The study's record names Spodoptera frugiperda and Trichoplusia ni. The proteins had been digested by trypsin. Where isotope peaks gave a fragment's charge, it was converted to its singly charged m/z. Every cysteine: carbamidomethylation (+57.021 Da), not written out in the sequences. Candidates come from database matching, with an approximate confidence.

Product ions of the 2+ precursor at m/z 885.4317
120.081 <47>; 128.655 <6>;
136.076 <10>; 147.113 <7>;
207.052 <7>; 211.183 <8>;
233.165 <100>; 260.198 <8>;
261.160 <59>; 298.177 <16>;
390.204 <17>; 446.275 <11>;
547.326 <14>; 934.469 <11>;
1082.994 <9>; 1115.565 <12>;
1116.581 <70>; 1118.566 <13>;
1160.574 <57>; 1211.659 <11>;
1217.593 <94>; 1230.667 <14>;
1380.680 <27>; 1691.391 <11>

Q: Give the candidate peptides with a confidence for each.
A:
* FLEYGPENCITWIK - 99%

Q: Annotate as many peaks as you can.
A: 120.081 -> immonium F, 136.076 -> immonium Y, 147.113 -> y1, 233.165 -> a2, 260.198 -> y2, 261.160 -> b2, 390.204 -> b3, 446.275 -> y3, 547.326 -> y4, 934.469 -> y7, 1160.574 -> y9, 1217.593 -> y10, 1380.680 -> y11

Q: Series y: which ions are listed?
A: y1, y2, y3, y4, y7, y9, y10 and y11.

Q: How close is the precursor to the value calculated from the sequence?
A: By calculation the m/z is 885.4320, which means an error of -0.3 ppm.